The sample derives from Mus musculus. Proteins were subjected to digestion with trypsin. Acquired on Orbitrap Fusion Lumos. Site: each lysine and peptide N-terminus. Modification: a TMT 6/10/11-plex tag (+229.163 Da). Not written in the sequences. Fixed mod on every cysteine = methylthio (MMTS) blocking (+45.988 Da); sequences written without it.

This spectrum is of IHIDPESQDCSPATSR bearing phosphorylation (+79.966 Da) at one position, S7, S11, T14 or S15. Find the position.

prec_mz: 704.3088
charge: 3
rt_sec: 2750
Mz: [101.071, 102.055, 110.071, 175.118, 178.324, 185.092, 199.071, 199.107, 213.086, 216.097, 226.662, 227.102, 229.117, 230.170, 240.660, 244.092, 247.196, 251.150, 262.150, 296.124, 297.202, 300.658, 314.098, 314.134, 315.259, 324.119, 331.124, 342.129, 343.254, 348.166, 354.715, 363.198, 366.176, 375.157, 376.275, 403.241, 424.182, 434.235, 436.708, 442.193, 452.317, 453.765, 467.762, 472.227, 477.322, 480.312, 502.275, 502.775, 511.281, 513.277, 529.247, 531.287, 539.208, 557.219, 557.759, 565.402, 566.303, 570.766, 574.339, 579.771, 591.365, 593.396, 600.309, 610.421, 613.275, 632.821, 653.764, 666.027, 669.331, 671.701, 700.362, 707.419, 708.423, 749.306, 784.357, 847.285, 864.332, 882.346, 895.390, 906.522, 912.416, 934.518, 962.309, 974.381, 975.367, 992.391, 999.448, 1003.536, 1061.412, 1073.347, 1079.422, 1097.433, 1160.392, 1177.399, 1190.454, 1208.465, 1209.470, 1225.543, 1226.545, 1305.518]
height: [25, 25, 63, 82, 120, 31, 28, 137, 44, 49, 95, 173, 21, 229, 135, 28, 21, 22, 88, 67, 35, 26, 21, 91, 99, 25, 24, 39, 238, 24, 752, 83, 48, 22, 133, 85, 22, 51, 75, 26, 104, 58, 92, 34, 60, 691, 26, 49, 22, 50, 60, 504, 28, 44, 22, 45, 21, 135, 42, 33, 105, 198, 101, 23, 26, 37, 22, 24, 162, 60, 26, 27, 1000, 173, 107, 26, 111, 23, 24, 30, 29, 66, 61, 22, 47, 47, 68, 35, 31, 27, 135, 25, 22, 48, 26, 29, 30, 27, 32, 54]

Modification at S11 explains y3 at 363.198, y4 at 434.235 and y5 at 531.287; modification at T14 does not. The ion evidence from b9++ at 632.821, y7 at 847.285 and y8 at 962.309 matches a modified S11 and not a modification on S7. A fit to y2 at 262.150, y3 at 363.198 and y5 at 531.287 is obtained with S11 and not with S15. The site is S11: IHIDPESQDCS[+79.9663]PATSR.

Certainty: confident
Labelled peaks: [(175.118, "y1 +R"), (262.150, "y2 +S"), (363.198, "y3 +T"), (434.235, "y4 +A"), (531.287, "y5 +P"), (847.285, "y7 +CS[+79.9663]"), (962.309, "y8 +D"), (1177.399, "y10 +SQ"), (343.254, "b1 +I"), (480.312, "b2 +H"), (240.660, "b2++"), (593.396, "b3 +I"), (297.202, "b3++"), (708.423, "b4 +D"), (354.715, "b4++"), (403.241, "b5++ +P"), (934.518, "b6 +E"), (467.762, "b6++"), (511.281, "b7++ +S"), (632.821, "b9++ +QD"), (513.277, "y5-H2O"), (600.309, "y6-H3PO4"), (300.658, "y6-H3PO4++"), (749.306, "y7-H3PO4"), (375.157, "y7-H3PO4++"), (864.332, "y8-H3PO4"), (992.391, "y9-H3PO4"), (1073.347, "y9-NH3"), (1079.422, "y10-H3PO4"), (1208.465, "y11-H3PO4"), (1305.518, "y12-H3PO4"), (1003.536, "b7-H2O"), (502.275, "b7-H2O++"), (566.303, "b8-H2O++"), (315.259, "a1"), (452.317, "a2"), (565.402, "a3"), (906.522, "a6"), (185.092, "int. DP-CO"), (199.107, "int. PE-CO"), (213.086, "int. DP"), (216.097, "int. SQ"), (227.102, "int. PE"), (229.117, "int. ID"), (244.092, "int. QD"), (251.150, "int. HI"), (296.124, "int. PES-H2O"), (314.134, "int. PES"), (324.119, "int. DPE-H2O"), (331.124, "int. SQD"), (342.129, "int. DPE"), (366.176, "int. HID"), (442.193, "int. PESQ"), (557.219, "int. PESQD"), (101.071, "immonium Q"), (102.055, "immonium E"), (110.071, "immonium H"), (230.170, "tag ion"), (1209.470, "y11-H3PO4 13C")]